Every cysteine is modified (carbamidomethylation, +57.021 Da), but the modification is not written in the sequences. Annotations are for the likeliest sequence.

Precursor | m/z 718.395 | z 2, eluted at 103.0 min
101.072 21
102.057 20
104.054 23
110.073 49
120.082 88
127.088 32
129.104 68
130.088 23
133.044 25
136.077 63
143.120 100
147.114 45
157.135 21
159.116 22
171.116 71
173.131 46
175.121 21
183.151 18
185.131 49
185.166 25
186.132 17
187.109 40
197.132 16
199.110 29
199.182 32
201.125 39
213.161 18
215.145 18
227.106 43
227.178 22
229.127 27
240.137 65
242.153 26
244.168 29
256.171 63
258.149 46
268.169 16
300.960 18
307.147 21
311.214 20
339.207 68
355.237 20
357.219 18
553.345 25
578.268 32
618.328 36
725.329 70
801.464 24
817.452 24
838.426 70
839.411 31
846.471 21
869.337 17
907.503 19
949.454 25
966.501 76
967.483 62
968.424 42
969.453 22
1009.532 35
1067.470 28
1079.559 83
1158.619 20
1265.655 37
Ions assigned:
| m/z | ion |
|---|---|
| 147.114 | y1 |
| 244.168 | y2 |
| 578.268 | y5 |
| 725.329 | y6 |
| 838.426 | y7 |
| 966.501 | y8 |
| 1079.559 | y9 |
| 1265.655 | y11 |
| 171.116 | b2 |
| 258.149 | b3 |
| 357.219 | b4 |
| 129.104 | y1-H2O |
| 130.088 | y1-NH3 |
| 949.454 | y8-NH3 |
| 240.137 | b3-H2O |
| 339.207 | b4-H2O |
| 143.120 | a2 |
| 355.237 | int LQL |
| 101.072 | immonium Q |
| 120.082 | immonium F |
| 133.044 | immonium C(cam) |
Suggested sequence: AVSVLQLFCSSPK, probability 99%
Modifications: only the fixed ones
Molecular formula: C64H106N16O19S
Calculated mass: 1434.7541 Da
Intensity explained: 46%
Bond coverage: 9 of 12

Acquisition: This sample is of Homo sapiens origin. The sample: strain: HK-2; material: cells. The protease here was trypsin. MS/MS on Q Exactive, fragmentation by HCD.